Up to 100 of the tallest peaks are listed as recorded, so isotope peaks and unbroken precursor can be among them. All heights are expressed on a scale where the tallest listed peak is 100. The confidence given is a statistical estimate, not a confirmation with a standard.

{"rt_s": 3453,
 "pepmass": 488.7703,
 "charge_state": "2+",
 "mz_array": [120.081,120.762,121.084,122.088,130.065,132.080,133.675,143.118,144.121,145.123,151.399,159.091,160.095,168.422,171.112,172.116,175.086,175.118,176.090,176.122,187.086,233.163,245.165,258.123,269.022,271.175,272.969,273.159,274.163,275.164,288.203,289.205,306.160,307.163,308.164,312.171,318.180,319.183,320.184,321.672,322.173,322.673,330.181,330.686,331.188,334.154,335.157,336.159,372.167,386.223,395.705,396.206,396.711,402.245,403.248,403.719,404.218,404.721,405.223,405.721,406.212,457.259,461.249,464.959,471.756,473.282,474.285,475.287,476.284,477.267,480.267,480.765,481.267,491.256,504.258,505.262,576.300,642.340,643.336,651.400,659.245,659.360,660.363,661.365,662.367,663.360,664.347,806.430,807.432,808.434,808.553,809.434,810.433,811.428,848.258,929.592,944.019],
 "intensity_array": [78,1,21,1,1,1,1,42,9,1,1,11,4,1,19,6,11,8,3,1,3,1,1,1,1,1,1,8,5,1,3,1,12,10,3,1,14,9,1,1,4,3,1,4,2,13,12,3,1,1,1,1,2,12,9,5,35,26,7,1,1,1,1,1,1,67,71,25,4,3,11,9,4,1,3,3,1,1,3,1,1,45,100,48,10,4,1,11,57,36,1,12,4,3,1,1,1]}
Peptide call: GLFWANLR
Match confidence: likely
Alternatives: GLFWANIR (long shot)
Measured neutral mass: 975.526 Da
Peak labels (top candidate):
| m/z | ion |
|---|---|
| 175.118 | y1 |
| 288.203 | y2 |
| 402.245 | y3 |
| 473.282 | y4 |
| 659.360 | y5 |
| 330.181 | y5²⁺ |
| 806.430 | y6 |
| 403.719 | y6²⁺ |
| 171.112 | b2 |
| 318.180 | b3 |
| 504.258 | b4 |
| 271.175 | y2-NH3 |
| 642.340 | y5-NH3 |
| 321.672 | y5-NH3²⁺ |
| 143.118 | a2 |
| 258.123 | int WA |
| 306.160 | int FW-CO |
| 334.154 | int FW |
| 372.167 | int WAN |
| 120.081 | immonium F |
| 159.091 | immonium W |
| 121.084 | immonium F isotope |
| 122.088 | immonium F 2nd isotope |
| 144.121 | a2 isotope |
| 145.123 | a2 2nd isotope |
| 172.116 | b2 isotope |
| 176.122 | y1 isotope |
| 289.205 | y2 isotope |

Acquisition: Derived from Homo sapiens. Digestion protease: trypsin. Dissociation method: HCD.